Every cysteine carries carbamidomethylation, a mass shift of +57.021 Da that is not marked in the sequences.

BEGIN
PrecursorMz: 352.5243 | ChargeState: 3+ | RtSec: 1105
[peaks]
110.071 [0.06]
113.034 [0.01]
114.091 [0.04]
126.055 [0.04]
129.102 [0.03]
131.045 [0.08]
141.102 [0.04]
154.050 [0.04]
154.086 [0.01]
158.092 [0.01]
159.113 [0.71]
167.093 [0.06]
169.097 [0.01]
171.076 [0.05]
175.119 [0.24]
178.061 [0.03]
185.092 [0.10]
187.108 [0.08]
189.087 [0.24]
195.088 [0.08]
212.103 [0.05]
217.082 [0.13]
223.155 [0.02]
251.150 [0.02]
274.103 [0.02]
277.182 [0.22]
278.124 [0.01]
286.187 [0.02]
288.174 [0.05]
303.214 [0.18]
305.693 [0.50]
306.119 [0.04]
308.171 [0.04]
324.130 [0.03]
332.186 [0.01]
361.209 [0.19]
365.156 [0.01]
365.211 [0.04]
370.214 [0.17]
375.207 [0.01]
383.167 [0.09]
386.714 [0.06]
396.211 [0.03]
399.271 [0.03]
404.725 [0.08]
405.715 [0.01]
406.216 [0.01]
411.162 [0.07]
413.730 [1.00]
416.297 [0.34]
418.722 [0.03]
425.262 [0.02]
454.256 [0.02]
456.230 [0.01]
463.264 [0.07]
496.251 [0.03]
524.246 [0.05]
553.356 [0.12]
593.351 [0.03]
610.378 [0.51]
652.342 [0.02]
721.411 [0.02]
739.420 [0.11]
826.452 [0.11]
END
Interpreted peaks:
imm(H)	110.071
b1	131.045
y1-NH3	158.092
internal-VS-CO	159.113
internal-GH-CO	167.093
internal-VS-H2O	169.097
y1	175.119
internal-VS	187.108
internal-SE-CO	189.087
internal-GH	195.088
b2-H2O	212.103
internal-SE	217.082
internal-HL-CO	223.155
internal-HL	251.150
internal-SEG	274.103
y4++	277.182
y2-NH3	286.187
y2	303.214
y5++	305.693
internal-EGH-H2O	306.119
internal-GHL	308.171
internal-EGH	324.130
y6-H2O++	361.209
y6++	370.214
y3-NH3	399.271
y7-H2O++	404.725
internal-SEGH	411.162
y7++	413.730
y3	416.297
y8-H2O++	454.256
y8++	463.264
y4	553.356
y5-NH3	593.351
y5	610.378
y6-H2O	721.411
y6	739.420
y7	826.452
Peptide call: (+43.01)-SVSEGHLKR (confidence 99%)
Formula: C43H74N16O15
Theoretical neutral mass: 1054.5520 Da
Precursor error: -0.8 ppm
Matched intensity: 86%
Cleavages seen: 8 of 8
Protein match: Glial fibrillary acidic protein (GFAP, P14136)
Protein's organism: Homo sapiens
Observed mass: 1054.551 Da
Order not fixed by the main ion series: none

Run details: The sample comes from Homo sapiens. Experimental condition: clinical group: histologically normal; time: adult; material: spinal cord; extract: basic reversed-phase peptide fractionation; method: basic reversed-phase fractionation, LTQ Orbitrap Elite; fraction: 15. Digestion was done with trypsin. Fragmented using HCD.